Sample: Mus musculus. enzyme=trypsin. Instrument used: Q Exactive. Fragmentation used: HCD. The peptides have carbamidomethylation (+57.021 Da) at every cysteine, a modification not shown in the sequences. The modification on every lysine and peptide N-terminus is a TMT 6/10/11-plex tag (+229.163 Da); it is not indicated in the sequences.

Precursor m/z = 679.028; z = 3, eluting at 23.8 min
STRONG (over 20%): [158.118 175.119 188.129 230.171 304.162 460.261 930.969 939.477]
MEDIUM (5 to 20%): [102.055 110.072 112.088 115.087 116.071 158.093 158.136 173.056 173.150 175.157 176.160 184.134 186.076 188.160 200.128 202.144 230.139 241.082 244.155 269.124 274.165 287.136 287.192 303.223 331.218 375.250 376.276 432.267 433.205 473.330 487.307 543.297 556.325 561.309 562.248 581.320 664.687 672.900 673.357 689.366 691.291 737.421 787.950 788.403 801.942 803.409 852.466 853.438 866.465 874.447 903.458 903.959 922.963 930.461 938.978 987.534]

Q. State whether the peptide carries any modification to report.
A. Modifications to report: none.

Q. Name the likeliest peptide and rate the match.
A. TETQNALKEEEER
Est. probability: 99%

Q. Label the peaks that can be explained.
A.
ion	m/z
y1	175.119
y2	304.162
y3	433.205
y4	562.248
y5	691.291
y7 2+	581.320
b1	331.218
b2	460.261
b3	561.309
b4	689.366
b5	803.409
b6	874.447
b7	987.534
b8 2+	672.900
b9 2+	737.421
b10 2+	801.942
b11 2+	866.465
y1-NH3	158.093
y2-NH3	287.136
b3-H2O	543.297
a1	303.223
a2	432.267
precursor-NH3 3+	673.357
int KE	487.307
E immonium	102.055
R-NH3 immonium	112.088
cleaved tag	230.171

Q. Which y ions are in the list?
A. y1, y2, y3, y4, y5 and y7.

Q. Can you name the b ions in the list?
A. b1, b2, b3, b4, b5, b6, b7, b8, b9, b10 and b11.